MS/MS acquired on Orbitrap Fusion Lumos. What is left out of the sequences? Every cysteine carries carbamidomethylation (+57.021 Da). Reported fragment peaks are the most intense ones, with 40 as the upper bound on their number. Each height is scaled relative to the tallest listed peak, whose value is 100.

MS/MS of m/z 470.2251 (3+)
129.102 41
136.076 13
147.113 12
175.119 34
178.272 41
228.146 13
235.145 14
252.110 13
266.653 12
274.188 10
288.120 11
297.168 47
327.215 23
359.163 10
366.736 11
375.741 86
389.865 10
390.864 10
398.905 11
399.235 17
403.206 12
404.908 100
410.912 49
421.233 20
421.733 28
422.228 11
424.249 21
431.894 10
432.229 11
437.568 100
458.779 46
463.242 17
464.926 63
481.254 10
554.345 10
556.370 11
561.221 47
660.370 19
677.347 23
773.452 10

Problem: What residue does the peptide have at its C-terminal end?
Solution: Arginine, R.

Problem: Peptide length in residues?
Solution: 11 amino acid residues.

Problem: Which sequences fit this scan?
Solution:
* RAS[+79.9663]PS[+79.9663]PPPKRR	0.99

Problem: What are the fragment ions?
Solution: 175.12: y1; 228.15: b2; 297.17: b3-H3PO4; 327.22: y5++; 375.74: y6++; 437.57: prec-H3PO4+++; 458.78: y8-H3PO4++; 556.37: y4; 561.22: b5-H3PO4